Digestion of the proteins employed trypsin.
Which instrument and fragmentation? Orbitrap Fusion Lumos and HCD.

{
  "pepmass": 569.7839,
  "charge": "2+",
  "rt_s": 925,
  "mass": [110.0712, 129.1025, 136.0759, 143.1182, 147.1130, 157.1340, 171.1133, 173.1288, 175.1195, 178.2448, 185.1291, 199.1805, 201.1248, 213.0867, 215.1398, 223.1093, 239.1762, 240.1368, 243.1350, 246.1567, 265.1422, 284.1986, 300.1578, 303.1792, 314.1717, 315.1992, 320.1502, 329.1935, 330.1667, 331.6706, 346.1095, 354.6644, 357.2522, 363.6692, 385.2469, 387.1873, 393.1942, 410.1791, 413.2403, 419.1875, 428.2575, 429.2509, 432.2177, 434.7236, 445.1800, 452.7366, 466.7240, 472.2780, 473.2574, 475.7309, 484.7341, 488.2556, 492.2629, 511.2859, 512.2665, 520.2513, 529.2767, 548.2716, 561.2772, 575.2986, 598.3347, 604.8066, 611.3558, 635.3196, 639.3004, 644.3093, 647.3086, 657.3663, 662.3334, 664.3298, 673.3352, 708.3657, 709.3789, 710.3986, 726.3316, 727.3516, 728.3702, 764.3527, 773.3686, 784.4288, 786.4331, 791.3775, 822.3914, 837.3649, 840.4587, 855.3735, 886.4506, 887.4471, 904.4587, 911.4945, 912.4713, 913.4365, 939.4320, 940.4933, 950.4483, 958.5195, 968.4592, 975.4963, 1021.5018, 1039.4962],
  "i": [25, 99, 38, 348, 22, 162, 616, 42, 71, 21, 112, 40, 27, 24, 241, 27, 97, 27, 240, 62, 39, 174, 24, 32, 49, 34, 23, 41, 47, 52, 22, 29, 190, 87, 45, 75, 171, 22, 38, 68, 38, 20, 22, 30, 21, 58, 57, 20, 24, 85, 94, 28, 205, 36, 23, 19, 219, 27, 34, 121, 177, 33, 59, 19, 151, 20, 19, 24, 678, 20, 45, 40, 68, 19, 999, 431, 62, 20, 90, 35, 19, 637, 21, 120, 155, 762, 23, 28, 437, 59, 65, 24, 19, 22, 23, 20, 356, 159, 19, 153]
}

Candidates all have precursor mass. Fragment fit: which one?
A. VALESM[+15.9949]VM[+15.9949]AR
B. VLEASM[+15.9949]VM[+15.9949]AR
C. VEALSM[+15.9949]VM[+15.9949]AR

Choice A, VALESM[+15.9949]VM[+15.9949]AR. Matches among the b and y ions: 17 for A, 12 for B and 13 for C.

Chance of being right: 99%
Annotated peaks:
a2 143.1182
internal AL-CO 157.1340
b2 171.1133
y1 175.1195
internal AL 185.1291
internal LE-CO 215.1398
internal LE 243.1350
y2 246.1567
b3 284.1986
internal ALE 314.1717
y5++ 320.1502
y3-CH4SO 329.1935
internal LES 330.1667
y6-CH4SO++ 331.6706
y6-H2O++ 354.6644
y6++ 363.6692
a4 385.2469
y3 393.1942
b4 413.2403
y7-H2O++ 419.1875
y8-CH4SO++ 452.7366
y8-H2O++ 475.7309
y8++ 484.7341
y9-CH4SO++ 488.2556
y4 492.2629
y9++ 520.2513
precursor-NH3++ 561.2772
y5-CH4SO 575.2986
y5 639.3004
b6 647.3086
y6-CH4SO 662.3334
y6 726.3316
b7-H2O 728.3702
y7-CH4SO 791.3775
y7-H2O 837.3649
y7 855.3735
y8-CH4SO 904.4587
y8-H2O 950.4483
y8 968.4592
y9-CH4SO 975.4963
y9 1039.4962